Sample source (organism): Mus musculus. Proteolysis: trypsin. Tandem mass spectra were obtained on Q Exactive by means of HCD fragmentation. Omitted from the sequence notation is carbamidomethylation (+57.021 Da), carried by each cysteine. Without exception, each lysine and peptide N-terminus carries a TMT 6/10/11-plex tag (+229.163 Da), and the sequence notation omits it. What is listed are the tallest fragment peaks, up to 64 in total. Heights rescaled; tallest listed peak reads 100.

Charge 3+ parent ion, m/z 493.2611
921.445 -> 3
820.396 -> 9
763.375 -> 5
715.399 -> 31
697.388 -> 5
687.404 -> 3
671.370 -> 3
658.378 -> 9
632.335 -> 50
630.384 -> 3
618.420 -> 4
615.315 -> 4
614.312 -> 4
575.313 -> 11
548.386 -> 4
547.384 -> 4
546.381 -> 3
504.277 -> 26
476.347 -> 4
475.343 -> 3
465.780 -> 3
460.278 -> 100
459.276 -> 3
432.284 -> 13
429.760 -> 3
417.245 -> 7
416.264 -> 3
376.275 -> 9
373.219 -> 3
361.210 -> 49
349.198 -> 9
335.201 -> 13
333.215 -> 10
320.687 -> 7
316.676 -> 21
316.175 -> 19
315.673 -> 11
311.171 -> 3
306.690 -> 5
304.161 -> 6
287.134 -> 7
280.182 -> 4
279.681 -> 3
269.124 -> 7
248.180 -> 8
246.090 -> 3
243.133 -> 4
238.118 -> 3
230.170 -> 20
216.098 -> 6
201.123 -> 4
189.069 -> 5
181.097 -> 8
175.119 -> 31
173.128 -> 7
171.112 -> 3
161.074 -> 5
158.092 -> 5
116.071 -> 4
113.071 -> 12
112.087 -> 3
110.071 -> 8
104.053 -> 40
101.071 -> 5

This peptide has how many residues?
12 residues.

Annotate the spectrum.
175.12 is y1, 304.16 is y2, 417.25 is y3, 504.28 is y4, 575.31 is y5, 632.34 is y6, 763.38 is y7, 820.40 is y8, 921.45 is y9, 361.21 is b1, 460.28 is b2, 658.38 is b4, 715.40 is b5, 158.09 is y1-NH3, 287.13 is y2-NH3, 615.32 is y6-NH3, 697.39 is b5-H2O, 333.22 is a1, 432.28 is a2, 630.38 is a4, 687.40 is a5, 161.07 is internal GM-CO, 173.13 is internal SL-CO, 189.07 is internal GM, 201.12 is internal SL, 216.10 is internal GAS, 243.13 is internal LE, 246.09 is internal GMG, 104.05 is M immonium, 112.09 is R-NH3 immonium, 230.17 is cleaved tag

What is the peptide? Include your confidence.
MVPTGMGASLER
Confidence: 0.99

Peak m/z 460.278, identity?
m/z 460.278 = b2; the first 2 residues (MV), charge 1+.

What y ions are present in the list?
y1, y2, y3, y4, y5, y6, y7, y8 and y9.

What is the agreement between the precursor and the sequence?
-1.1 ppm, based on a calculated m/z of 493.2617.